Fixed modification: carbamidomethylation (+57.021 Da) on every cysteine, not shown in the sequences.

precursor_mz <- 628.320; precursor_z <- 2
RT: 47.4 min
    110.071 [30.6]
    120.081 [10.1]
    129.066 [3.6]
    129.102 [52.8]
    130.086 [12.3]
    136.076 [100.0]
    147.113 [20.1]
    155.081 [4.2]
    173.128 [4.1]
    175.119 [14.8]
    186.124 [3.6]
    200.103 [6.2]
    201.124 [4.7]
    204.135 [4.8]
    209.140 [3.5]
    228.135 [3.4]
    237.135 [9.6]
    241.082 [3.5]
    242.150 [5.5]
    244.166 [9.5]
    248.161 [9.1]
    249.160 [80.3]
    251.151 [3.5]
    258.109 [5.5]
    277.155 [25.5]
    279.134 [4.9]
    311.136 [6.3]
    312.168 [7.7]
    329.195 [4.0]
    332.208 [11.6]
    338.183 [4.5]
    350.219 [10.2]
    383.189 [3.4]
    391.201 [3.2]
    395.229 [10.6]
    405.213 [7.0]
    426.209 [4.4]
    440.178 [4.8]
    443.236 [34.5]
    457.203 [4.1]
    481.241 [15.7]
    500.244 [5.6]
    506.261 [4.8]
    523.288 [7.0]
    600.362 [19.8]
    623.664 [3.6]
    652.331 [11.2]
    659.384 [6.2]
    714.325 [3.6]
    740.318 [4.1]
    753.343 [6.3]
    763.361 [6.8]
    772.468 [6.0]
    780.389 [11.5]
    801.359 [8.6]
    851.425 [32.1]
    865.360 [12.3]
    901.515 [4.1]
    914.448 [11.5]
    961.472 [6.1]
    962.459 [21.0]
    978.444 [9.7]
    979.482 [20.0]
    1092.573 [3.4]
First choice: YLQAQEQFTK 99%
Mods: none; Calculated monoisotopic mass: 1254.6245 Da; Share of listed intensity explained: 62%; Bonds covered: 9 of 9; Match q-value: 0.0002
Matched peaks:
120.08  imm. F
129.10  y1-H2O
130.09  y1-NH3
136.08  imm. Y
147.11  y1
200.10  int(QA)
242.15  int(LQ)
248.16  y2
249.16  a2
258.11  int(QE)
277.16  b2
395.23  y3
405.21  b3
457.20  int(QAQE)
481.24  y8-H2O 2+
506.26  y4-NH3
523.29  y4
652.33  y5
763.36  y6-NH3
780.39  y6
851.43  y7
961.47  y8-H2O
962.46  y8-NH3
979.48  y8
1092.57  y9

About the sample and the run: Digestion enzyme: trypsin. Precursors were fragmented using HCD; instrument: Orbitrap Exploris 480.